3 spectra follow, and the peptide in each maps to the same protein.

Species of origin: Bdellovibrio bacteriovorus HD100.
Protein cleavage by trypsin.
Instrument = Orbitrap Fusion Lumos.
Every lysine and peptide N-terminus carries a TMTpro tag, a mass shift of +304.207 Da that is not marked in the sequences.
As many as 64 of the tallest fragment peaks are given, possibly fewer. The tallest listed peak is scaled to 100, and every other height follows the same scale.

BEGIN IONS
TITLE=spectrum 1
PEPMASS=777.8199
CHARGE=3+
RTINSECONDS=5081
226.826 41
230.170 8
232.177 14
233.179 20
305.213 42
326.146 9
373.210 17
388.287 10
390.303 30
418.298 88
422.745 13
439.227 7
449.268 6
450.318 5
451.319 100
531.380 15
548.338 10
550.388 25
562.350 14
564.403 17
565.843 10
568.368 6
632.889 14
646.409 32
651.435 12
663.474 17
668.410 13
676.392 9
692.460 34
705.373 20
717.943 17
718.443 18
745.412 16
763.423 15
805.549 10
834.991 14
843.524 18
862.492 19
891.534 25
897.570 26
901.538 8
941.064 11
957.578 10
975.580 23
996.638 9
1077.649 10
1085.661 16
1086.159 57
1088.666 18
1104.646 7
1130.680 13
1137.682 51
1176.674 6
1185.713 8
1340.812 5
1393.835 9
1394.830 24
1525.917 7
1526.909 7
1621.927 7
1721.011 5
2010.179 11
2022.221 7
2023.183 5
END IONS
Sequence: IIDGKEAVSFLVK
Match confidence: confident
Fragment assignments: 305.213 [intact tag] | 390.303 [a1] | 418.298 [b1] | 451.319 [y1] | 531.380 [b2] | 550.388 [y2] | 562.350 [KE internal] | 568.368 [b5++] | 632.889 [b6++] | 646.409 [b3] | 663.474 [y3] | 668.410 [b7++] | 717.943 [b8++] | 718.443 [IDGK internal] | 834.991 [b10++] | 843.524 [y10++] | 891.534 [b11++] | 897.570 [y5] | 941.064 [b12++] | 957.578 [y12++] | 996.638 [y6]

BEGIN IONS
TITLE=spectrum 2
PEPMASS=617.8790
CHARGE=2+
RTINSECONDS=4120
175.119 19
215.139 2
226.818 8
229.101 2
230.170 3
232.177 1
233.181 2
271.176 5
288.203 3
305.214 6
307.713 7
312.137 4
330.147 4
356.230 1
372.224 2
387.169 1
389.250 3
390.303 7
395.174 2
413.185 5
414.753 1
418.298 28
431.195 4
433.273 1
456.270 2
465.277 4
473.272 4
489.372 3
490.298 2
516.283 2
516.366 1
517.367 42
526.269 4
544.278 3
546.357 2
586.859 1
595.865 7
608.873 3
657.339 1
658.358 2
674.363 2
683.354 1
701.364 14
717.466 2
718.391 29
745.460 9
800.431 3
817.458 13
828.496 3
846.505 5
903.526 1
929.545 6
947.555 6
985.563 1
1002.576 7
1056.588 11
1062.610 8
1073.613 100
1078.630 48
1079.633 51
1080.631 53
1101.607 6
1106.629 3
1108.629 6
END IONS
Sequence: LVPMTTIR
Match confidence: confident
Fragment assignments: 175.119 [y1] | 271.176 [y2-NH3] | 288.203 [y2] | 305.214 [intact tag] | 312.137 [PMT-H2O internal] | 330.147 [PMT internal] | 372.224 [y3-NH3] | 389.250 [y3] | 390.303 [a1] | 418.298 [b1] | 431.195 [PMTT internal] | 473.272 [y4-NH3] | 489.372 [a2] | 490.298 [y4] | 517.367 [b2] | 544.278 [PMTTI internal] | 608.873 [parent-H2O++] | 701.364 [y6-NH3] | 717.466 [a4] | 718.391 [y6] | 745.460 [b4] | 800.431 [y7-NH3] | 817.458 [y7] | 828.496 [b5-H2O] | 846.505 [b5] | 929.545 [b6-H2O] | 947.555 [b6]

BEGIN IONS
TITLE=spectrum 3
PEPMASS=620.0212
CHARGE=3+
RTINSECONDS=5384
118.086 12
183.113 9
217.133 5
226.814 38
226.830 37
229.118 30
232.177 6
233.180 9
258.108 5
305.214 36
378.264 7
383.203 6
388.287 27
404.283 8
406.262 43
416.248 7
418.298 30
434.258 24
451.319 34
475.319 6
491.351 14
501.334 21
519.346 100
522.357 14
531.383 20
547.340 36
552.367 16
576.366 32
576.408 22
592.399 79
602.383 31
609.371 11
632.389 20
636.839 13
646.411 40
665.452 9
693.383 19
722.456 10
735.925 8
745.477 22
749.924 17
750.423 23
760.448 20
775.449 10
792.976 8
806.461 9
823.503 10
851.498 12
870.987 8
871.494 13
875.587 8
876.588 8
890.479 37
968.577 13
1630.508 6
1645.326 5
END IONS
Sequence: ELVEDPERLLLEV
Match confidence: confident
Fragment assignments: 118.086 [y1] | 229.118 [y2-H2O] | 305.214 [intact tag] | 383.203 [PER internal] | 406.262 [a1] | 434.258 [b1] | 519.346 [a2] | 547.340 [b2] | 609.371 [PERLL internal] | 636.839 [b8++] | 646.411 [b3] | 693.383 [b9++] | 722.456 [PERLLL internal] | 749.924 [b10++] | 750.423 [b10++ iso1] | 775.449 [b4] | 806.461 [b11++] | 870.987 [b12++] | 871.494 [b12++ iso1] | 890.479 [b5] | 968.577 [y8]

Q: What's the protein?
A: Dihydrolipoyllysine-residue succinyltransferase component of 2-oxoglutarate dehydrogenase complex (sucB, Q6MJP1).

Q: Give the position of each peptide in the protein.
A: LVPMTTIR (192-199), IIDGKEAVSFLVK (392-404), ELVEDPERLLLEV (407-419).

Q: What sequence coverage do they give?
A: Out of 419 residues, 34; that is 8%.